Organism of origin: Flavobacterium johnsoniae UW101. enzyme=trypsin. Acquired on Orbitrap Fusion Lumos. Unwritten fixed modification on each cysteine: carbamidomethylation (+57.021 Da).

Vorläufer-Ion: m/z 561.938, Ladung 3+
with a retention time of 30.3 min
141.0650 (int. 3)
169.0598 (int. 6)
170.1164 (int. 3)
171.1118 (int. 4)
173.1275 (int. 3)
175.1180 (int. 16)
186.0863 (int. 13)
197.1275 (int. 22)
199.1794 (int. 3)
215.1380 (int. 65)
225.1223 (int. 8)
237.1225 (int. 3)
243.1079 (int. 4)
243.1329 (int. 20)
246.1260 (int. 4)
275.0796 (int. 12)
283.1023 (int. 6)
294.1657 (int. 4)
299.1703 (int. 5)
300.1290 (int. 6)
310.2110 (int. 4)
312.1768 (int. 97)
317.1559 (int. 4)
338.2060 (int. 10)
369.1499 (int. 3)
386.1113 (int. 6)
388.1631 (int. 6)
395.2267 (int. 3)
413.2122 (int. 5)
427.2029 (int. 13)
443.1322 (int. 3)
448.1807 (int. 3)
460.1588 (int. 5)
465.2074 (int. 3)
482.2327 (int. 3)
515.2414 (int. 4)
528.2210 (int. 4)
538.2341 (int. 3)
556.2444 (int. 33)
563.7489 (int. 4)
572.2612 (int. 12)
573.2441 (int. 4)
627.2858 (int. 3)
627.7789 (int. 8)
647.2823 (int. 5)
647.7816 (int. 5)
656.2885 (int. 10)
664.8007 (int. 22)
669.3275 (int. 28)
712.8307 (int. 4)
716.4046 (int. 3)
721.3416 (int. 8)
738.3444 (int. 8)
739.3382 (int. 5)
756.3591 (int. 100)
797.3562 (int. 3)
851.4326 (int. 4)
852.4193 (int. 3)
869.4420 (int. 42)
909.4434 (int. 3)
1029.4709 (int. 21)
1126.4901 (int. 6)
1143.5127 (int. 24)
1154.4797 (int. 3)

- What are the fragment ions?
  y1 175.12
y2 312.18
y3 427.20
y4 556.24
y5 669.33
y6 756.36
y7 869.44
y8 1029.47
y8^2 515.24
y9 1143.51
y9^2 572.26
y11^2 664.80
y12^2 721.34
b2 243.13
y2-H2O 294.17
y4-H2O 538.23
y6-H2O 738.34
y6-NH3 739.34
y7-H2O 851.43
y7-NH3 852.42
y9-NH3 1126.49
y9-NH3^2 563.75
y10-H2O^2 627.29
y10-NH3^2 627.78
y11-NH3^2 656.29
y12-NH3^2 712.83
b2-H2O 225.12
b3-H2O 338.21
b4-H2O 395.23
b7-H2O 797.36
a2 215.14
int LG 171.11
int GQ 186.09
int QN 243.11
int NC 275.08
int LGQ 299.17
int GQN 300.13
int NCL 388.16
int LGQN 413.21
int GQNC 460.16

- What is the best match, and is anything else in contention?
  ELLGQNCLSIEDHR
Est. probability: 99%